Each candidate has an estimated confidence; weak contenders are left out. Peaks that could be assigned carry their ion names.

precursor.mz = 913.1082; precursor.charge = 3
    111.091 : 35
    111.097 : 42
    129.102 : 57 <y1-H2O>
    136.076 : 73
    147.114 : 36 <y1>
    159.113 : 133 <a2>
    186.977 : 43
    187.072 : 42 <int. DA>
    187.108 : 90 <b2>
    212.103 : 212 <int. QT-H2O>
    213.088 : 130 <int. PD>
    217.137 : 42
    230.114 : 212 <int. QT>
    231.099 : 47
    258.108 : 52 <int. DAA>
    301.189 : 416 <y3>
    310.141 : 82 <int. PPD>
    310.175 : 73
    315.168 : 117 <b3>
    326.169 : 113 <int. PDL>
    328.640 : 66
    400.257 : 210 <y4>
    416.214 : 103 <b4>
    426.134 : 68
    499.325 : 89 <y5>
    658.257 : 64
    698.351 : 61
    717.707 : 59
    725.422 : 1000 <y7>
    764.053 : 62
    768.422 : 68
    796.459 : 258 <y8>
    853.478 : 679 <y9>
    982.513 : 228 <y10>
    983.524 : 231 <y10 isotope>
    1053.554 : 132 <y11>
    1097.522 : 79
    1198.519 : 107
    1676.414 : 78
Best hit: SVQTPPDLESSEEVDAAEGAPEVVGPK
P(correct): 90%
Modifications: none | Molecular formula: C116H185N29O47 | Mass error: +1.8 ppm | Matched intensity: 81% | Bond coverage: 12 of 26 | From protein: Protein ITPRID2 (ITPRID2, P28290) | Stretches of unproven order: S1-V2, P5-A16, P21-E22, G25-P26

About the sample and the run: The sample under study is from Homo sapiens. Fragmentation mode: HCD.